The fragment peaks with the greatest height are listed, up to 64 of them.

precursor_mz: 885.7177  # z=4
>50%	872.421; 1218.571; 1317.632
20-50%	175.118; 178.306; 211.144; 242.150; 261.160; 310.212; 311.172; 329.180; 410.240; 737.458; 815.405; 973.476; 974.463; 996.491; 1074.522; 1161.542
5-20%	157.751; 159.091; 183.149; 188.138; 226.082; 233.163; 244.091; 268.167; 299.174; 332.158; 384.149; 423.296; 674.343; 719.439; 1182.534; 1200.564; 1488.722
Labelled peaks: 175.118 = y1, 815.405 = y6, 872.421 = y7, 973.476 = y8, 1074.522 = y9, 1161.542 = y10, 1218.571 = y11, 1317.632 = y12, 242.150 = b2, 329.180 = b3, 737.458 = b7, 1200.564 = y11-H2O, 311.172 = b3-H2O, 410.240 = b4-H2O, 719.439 = b7-H2O, 183.149 = int(PL-CO), 211.144 = int(PL), 233.163 = int(FL-CO), 244.091 = int(DQ), 261.160 = int(FL), 310.212 = int(VPL), 423.296 = int(PLVI)
Best candidate: IQSVPLVIGQFLEAVDQNTGIVGSTTGSNYYIR
P(correct): 0.90
Other candidates: none
Modifications: none
Calculated monoisotopic mass: 3538.8308 Da

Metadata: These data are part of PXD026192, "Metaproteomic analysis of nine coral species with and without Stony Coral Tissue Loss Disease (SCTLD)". Sample conditions: organism: Meandrina meandrites; material: coral nubbin (tissue with skeleton). Proteins were subjected to digestion with trypsin. MS used: Orbitrap Fusion Lumos.